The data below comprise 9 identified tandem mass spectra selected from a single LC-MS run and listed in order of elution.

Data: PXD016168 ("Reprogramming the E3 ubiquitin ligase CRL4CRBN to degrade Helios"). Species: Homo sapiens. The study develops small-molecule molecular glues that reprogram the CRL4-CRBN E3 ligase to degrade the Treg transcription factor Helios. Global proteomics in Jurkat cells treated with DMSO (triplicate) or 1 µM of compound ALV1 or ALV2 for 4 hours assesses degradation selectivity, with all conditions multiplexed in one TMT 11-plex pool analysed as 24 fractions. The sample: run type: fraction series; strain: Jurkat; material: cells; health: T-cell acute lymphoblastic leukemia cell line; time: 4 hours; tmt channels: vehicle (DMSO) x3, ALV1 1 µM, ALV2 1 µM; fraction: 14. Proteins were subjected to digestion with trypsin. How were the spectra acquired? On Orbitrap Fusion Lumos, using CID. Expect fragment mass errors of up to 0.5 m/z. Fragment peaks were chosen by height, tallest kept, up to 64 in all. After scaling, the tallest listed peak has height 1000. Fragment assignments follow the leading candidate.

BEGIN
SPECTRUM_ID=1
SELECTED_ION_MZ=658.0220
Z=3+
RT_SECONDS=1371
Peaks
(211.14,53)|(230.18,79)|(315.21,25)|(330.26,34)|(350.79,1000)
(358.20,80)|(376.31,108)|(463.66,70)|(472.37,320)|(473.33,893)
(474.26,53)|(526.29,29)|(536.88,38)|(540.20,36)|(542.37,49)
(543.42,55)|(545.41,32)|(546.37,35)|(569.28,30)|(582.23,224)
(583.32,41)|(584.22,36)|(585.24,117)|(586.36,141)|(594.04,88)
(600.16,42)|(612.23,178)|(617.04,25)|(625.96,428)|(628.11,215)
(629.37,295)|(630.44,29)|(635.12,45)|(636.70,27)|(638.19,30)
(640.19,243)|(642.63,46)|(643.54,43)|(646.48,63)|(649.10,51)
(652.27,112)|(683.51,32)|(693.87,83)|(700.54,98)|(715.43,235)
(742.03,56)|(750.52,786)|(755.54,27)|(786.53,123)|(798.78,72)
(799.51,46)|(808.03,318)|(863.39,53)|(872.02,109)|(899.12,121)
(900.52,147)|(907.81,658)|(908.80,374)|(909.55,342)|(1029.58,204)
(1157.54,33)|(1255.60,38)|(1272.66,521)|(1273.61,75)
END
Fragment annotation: 376.31 = y1 +K[TMT6plex]; 700.54 = y4 +ARP; 350.79 = y4^2; 472.37 = y6^2 +QD; 536.88 = y7^2 +E; 594.04 = y8^2 +N; 693.87 = y10^2 +EA; 808.03 = y12^2 +DL; 586.36 = b3 +[TMT6plex]-QDL; 715.43 = b4 +E; 786.53 = b5 +A; 900.52 = b6 +N; 1029.58 = b7 +E; 1157.54 = b8 +Q; 1272.66 = b9 +D; 683.51 = y4-NH3; 569.28 = b3-NH3; 1255.60 = b9-NH3; 628.11 = b9-H2O^2; 330.26 = a1; 473.33 = y2 or b2; 629.37 = y9^2 or y3; 750.52 = b11^2 or y11^2; 652.27 = parent-H2O^3; 1273.61 = b9 13C
Possible sequences:
1. [TMT6plex]-QDLEANEQDARPK[TMT6plex], probability 99%
Modified residues: a TMT 6/10/11-plex tag on the N-terminus and a TMT 6/10/11-plex tag on K13
Monoisotopic mass: 1971.0427 Da
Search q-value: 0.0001
Protein: Isoform 3 of Ligand-dependent corepressor (LCOR, Q96JN0-3)
Position in protein: 379-391

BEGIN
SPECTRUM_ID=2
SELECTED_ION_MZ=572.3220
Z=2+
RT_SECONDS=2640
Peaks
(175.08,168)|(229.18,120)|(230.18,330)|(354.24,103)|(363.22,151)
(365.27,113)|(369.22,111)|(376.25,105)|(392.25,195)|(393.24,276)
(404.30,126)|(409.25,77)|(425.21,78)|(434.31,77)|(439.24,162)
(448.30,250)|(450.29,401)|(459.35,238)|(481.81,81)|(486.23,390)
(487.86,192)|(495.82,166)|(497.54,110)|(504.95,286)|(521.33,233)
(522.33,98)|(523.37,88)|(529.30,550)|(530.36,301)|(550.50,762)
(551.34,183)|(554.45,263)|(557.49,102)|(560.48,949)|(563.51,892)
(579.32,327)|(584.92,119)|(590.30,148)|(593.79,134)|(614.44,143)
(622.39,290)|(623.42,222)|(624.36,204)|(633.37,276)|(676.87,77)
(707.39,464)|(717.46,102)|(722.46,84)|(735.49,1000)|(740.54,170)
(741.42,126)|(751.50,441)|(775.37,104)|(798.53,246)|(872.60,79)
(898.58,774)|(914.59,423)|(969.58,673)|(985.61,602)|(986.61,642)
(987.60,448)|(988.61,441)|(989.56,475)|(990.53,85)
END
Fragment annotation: 175.08 = y1 +R; 409.25 = y3 +YA; 522.33 = y4 +L; 623.42 = y5 +T; 751.50 = y6 +Q; 376.25 = y6^2; 393.24 = b1 +[TMT6plex]-Y; 521.33 = b2 +Q; 622.39 = b3 +T; 735.49 = b4 +L; 898.58 = b5 +Y; 969.58 = b6 +A; 229.18 = y2-NH3; 392.25 = y3-NH3; 717.46 = b4-H2O; 365.27 = a1; 563.51 = parent-H2O^2
Possible sequences:
1. [TMT6plex]-YQTLYAR, probability 98%
Modified residues: a TMT 6/10/11-plex tag on the N-terminus
Monoisotopic mass: 1142.6287 Da
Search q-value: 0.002
Protein: Spindle and kinetochore-associated protein 2 (SKA2, Q8WVK7)
Position in protein: 57-63

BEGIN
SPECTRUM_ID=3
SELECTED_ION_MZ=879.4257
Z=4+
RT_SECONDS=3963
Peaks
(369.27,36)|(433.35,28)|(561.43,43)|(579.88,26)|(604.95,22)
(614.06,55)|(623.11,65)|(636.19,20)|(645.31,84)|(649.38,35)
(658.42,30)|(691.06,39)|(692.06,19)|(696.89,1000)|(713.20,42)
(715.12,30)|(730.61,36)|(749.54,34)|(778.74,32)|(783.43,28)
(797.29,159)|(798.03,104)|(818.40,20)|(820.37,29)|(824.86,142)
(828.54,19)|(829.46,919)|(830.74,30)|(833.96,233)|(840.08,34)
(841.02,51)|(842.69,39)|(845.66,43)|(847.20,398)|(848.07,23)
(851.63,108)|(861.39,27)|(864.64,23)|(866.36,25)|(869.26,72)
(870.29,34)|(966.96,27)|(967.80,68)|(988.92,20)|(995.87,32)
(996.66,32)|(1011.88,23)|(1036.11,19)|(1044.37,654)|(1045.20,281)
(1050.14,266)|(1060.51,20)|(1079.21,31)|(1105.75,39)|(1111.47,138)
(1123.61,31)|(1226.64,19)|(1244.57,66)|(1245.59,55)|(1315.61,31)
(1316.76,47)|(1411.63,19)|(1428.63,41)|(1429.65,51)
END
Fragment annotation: 433.35 = y2 +GK[TMT6plex]; 561.43 = y3 +Q; 866.36 = y6 +SSM; 1044.37 = y20^2; 369.27 = b4; 1428.63 = b19; 649.38 = b8-H2O; 797.29 = y24^3 or y14^2
Possible sequences:
1. [Acetyl]-AAPSPSGGGGSGGGSGSGTPGPVGSPAPGHPAVSSMQGK[TMT6plex], probability 90%
Modified residues: acetylation on the N-terminus and a TMT 6/10/11-plex tag on K39
Monoisotopic mass: 3513.6746 Da
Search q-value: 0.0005
Protein: Dual specificity mitogen-activated protein kinase kinase 4 (MAP2K4, P45985)
Position in protein: 2-40

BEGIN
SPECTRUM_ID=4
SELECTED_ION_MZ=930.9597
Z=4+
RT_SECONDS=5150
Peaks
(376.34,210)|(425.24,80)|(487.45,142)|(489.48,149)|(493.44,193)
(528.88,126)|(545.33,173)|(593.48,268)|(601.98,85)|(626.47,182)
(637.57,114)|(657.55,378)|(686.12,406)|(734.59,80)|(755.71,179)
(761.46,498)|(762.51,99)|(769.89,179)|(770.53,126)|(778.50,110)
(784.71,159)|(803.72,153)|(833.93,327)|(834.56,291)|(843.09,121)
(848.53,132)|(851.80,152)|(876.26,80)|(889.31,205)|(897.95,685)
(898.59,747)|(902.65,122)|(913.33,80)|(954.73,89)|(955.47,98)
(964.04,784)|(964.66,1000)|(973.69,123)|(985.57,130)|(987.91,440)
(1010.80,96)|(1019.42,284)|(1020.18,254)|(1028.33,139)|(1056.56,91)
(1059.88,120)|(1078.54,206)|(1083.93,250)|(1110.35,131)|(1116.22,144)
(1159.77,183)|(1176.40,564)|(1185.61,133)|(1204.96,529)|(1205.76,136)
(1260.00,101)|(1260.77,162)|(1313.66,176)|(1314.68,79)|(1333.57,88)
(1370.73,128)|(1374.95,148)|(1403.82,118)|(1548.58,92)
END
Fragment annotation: 376.34 = y1 +K[TMT6plex]; 489.48 = y2 +I; 626.47 = y3 +H; 902.65 = y5 +FE; 973.69 = y6 +A; 487.45 = y6^2; 1403.82 = y10; 964.04 = y15^2; 1028.33 = y16^2 +Q; 1176.40 = y19^2 +PAQ; 784.71 = y19^3; 1204.96 = y20^2 +G; 803.72 = y20^3; 1333.57 = y22^2 +EQ; 987.91 = y25^3 +SHA; 1059.88 = y27^3 +TD; 545.33 = b3 +[TMT6plex]-TVD; 761.46 = b5 +TD; 848.53 = b6 +S; 985.57 = b7 +H; 493.44 = b7^2; 1056.56 = b8 +A; 528.88 = b8^2; 1185.61 = b9 +E; 593.48 = b9^2; 1313.66 = b10 +Q; 657.55 = b10^2; 1370.73 = b11 +G; 734.59 = b12^2 +P; 769.89 = b13^2 +A; 833.93 = b14^2 +Q; 897.95 = b15^2 +Q; 1010.80 = b17^2 +PQ; 1110.35 = b19^2 +AQ; 1374.95 = b24^2; 1548.58 = b27^2 +AFE; 1078.54 = b28^3 +H; 1116.22 = b29^3 +I; 686.12 = b11^2 or y16^3; 1159.77 = y8 or b20^2; 762.51 = b5 13C; 1314.68 = b10 13C
Possible sequences:
1. [TMT6plex]-TVDTDSHAEQGPAQQPQAQVEDADAFEHIK[TMT6plex], probability 99%
Modified residues: a TMT 6/10/11-plex tag on the N-terminus and a TMT 6/10/11-plex tag on K30
Monoisotopic mass: 3719.8069 Da
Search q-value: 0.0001
Protein: Midasin (MDN1, Q9NU22)
Position in protein: 5123-5152

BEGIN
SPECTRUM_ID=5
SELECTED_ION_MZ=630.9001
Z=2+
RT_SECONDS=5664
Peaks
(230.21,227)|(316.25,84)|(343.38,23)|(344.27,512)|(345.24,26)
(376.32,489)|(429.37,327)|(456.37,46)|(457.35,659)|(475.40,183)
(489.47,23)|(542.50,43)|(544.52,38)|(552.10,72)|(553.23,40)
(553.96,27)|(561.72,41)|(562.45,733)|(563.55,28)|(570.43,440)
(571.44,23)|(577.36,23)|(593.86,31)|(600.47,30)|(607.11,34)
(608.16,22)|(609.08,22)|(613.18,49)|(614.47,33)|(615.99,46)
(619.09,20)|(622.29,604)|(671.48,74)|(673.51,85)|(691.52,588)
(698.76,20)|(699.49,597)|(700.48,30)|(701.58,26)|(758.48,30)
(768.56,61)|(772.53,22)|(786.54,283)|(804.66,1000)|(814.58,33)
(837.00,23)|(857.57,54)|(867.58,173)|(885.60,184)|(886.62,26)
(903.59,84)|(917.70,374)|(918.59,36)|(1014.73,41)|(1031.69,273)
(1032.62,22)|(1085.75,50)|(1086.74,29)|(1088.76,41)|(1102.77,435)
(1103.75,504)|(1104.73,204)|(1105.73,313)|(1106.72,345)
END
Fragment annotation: 376.32 = y1 +K[TMT6plex]; 475.40 = y2 +V; 562.45 = y3 +S; 691.52 = y4 +E; 804.66 = y5 +L; 917.70 = y6 +I; 344.27 = b1 +[TMT6plex]-N; 457.35 = b2 +I; 570.43 = b3 +L; 699.49 = b4 +E; 786.54 = b5 +S; 885.60 = b6 +V; 544.52 = y3-H2O; 673.51 = y4-H2O; 768.56 = b5-H2O; 867.58 = b6-H2O; 316.25 = a1; 429.37 = a2; 542.50 = a3; 671.48 = a4; 758.48 = a5; 857.57 = a6; 622.29 = parent-H2O^2; 563.55 = y3 13C; 571.44 = b3 13C; 700.48 = b4 13C; 886.62 = b6 13C; 918.59 = y6 13C
Possible sequences:
1. [TMT6plex]-NILESVK[TMT6plex], probability 99%
Modified residues: a TMT 6/10/11-plex tag on the N-terminus and a TMT 6/10/11-plex tag on K7
Monoisotopic mass: 1259.7855 Da
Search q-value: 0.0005
Protein: Ribosomal protein S6 kinase beta-2 (RPS6KB2, Q9UBS0)
Position in protein: 121-127

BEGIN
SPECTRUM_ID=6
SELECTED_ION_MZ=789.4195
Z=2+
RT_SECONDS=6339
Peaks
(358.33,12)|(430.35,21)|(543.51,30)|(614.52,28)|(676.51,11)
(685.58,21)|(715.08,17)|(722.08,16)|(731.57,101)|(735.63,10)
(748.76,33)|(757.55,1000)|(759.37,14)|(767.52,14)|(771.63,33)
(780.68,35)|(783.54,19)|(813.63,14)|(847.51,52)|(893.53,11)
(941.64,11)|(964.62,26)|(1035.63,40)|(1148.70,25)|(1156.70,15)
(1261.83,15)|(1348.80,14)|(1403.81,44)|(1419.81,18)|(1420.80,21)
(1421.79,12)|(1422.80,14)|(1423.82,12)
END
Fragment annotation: 731.57 = y6; 847.51 = b5; 1403.81 = b10; 543.51 = y4-H2O; 614.52 = y5-H2O; 780.68 = parent-H2O^2
Possible sequences:
1. [TMT6plex]-QM[Oxidation]NIDVATWVR, probability 90%
Modified residues: a TMT 6/10/11-plex tag on the N-terminus and oxidation on M2
Monoisotopic mass: 1576.8235 Da
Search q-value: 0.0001
Protein: Serine/threonine-protein kinase N1 (PKN1, Q16512)
Position in protein: 507-517

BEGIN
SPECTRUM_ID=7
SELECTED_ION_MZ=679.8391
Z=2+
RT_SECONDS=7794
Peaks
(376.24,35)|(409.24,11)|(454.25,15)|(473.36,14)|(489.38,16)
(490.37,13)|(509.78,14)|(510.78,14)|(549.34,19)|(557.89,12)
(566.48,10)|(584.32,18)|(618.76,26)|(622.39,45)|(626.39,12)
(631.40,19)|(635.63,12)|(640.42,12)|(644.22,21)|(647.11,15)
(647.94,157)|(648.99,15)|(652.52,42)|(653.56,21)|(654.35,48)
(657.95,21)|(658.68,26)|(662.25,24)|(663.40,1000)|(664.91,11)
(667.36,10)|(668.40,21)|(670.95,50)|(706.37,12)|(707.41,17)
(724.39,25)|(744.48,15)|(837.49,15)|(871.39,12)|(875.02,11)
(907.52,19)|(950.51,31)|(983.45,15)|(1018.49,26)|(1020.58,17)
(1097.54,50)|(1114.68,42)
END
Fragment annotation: 376.24 = y1 +K[TMT6plex]; 652.52 = y3 +M[Oxidation]E; 670.95 = parent-H2O^2; 653.56 = y3 13C
Possible sequences:
1. [TMT6plex]-M[Oxidation]QSDM[Oxidation]EK[TMT6plex], probability 90%
Modified residues: a TMT 6/10/11-plex tag on the N-terminus, oxidation on M1, oxidation on M5 and a TMT 6/10/11-plex tag on K7
Monoisotopic mass: 1357.6623 Da
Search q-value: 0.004
Protein: Zinc finger protein RFP (TRIM27, P14373)
Position in protein: 298-304

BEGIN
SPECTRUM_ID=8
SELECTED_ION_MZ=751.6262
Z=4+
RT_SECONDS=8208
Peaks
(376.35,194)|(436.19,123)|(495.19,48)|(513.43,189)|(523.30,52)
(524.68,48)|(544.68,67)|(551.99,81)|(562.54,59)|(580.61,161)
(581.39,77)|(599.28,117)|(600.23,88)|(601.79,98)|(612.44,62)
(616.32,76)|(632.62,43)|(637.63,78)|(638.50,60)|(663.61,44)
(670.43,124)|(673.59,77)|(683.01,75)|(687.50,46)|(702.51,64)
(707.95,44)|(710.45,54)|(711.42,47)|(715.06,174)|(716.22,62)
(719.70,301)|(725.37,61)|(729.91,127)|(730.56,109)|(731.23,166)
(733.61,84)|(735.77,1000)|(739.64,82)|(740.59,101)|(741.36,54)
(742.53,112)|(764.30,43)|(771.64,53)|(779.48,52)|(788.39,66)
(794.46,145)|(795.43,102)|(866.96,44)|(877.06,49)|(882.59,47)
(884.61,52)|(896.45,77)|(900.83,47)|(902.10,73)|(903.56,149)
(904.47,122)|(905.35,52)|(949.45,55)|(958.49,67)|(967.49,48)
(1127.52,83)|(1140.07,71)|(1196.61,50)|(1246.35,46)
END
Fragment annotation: 376.35 = y1 +K[TMT6plex]; 513.43 = y2 +H; 612.44 = y3 +V; 725.37 = y4 +L; 715.06 = y10^2; 551.99 = y12^3 +SH; 719.70 = b10^2; 788.39 = b11^2 +H; 1140.07 = b17^2; 1196.61 = b18^2 +L
Possible sequences:
1. [TMT6plex]-IC[Carbamidomethyl]SWSLDM[Oxidation]LSHPQDSM[Oxidation]ELVHK[TMT6plex], probability 90%
Modified residues: a TMT 6/10/11-plex tag on the N-terminus, carbamidomethylation on C2, oxidation on M8, oxidation on M16 and a TMT 6/10/11-plex tag on K21
Monoisotopic mass: 3002.4706 Da
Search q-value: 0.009
Protein: Cytoplasmic dynein 1 intermediate chain 2 (DYNC1I2, Q13409)
Position in protein: 407-427

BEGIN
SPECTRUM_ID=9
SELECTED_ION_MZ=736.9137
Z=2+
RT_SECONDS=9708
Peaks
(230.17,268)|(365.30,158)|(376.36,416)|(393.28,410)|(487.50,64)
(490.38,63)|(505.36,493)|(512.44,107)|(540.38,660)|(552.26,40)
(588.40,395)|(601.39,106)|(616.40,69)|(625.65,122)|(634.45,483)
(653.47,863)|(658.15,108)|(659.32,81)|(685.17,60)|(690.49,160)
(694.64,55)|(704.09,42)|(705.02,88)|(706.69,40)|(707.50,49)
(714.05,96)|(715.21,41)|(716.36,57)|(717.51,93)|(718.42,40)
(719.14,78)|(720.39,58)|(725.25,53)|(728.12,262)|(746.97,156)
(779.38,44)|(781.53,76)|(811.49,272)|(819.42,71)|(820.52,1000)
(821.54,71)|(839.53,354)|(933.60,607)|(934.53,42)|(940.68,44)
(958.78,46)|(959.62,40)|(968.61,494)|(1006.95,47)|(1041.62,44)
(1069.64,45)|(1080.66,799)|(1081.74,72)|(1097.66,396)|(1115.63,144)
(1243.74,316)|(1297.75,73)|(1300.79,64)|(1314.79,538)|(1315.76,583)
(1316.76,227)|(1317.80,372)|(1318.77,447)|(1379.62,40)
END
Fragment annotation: 376.36 = y1 +K[TMT6plex]; 505.36 = y2 +E; 634.45 = y3 +E; 820.52 = y4 +W; 933.60 = y5 +L; 1080.66 = y6 +F; 393.28 = b1 +[TMT6plex]-Y; 540.38 = b2 +F; 653.47 = b3 +L; 839.53 = b4 +W; 968.61 = b5 +E; 1097.66 = b6 +E; 487.50 = y2-H2O; 616.40 = y3-H2O; 365.30 = a1; 512.44 = a2; 811.49 = a4; 940.68 = a5; 1069.64 = a6; 728.12 = parent-H2O^2; 934.53 = y5 13C; 1081.74 = y6 13C
Possible sequences:
1. [TMT6plex]-YFLWEEK[TMT6plex], probability 99%
Modified residues: a TMT 6/10/11-plex tag on the N-terminus and a TMT 6/10/11-plex tag on K7
Monoisotopic mass: 1471.8117 Da
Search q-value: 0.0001
Protein: GRB2-related adapter protein (GRAP, Q13588)
Position in protein: 118-124